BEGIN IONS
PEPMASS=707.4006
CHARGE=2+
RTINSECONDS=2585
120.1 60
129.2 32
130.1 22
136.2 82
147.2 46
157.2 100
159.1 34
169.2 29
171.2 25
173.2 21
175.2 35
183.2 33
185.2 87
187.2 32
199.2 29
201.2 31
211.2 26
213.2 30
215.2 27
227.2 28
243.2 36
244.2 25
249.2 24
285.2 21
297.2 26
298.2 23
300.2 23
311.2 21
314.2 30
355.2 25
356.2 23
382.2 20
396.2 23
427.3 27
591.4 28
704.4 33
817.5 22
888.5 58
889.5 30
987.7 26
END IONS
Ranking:
  AIGNAVAILTDVEK 99%
Molecular formula: C62H108N16O21
Theoretical neutral mass: 1412.7875 Da
Precursor mass error: -0.6 ppm
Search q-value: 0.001
Protein's organism: Apis mellifera
Precursor neutral mass: 1412.787 Da
Peak assignments: {"147.2": "y1 +K", "591.4": "y5", "704.4": "y6 +L", "817.5": "y7 +I", "888.5": "y8 +A", "987.7": "y9 +V", "185.2": "b2 +AI", "356.2": "b4 +GN", "427.3": "b5 +A", "129.2": "y1-H2O", "157.2": "a2", "889.5": "y8 iso1"}

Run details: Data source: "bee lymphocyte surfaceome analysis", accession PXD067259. Sampled organism(s): Apis mellifera. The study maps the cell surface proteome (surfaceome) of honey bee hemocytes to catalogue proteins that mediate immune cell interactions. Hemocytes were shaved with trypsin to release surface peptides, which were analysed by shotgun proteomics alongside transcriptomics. Recorded for this sample: material: hemocytes; extract: cell-surface tryptic shaving peptides. Enzymatic digestion was performed using trypsin. The fragmentation method was HCD, and the measurements were made on Orbitrap Exploris 240. The fragment scans are low resolution (about ±0.5 m/z).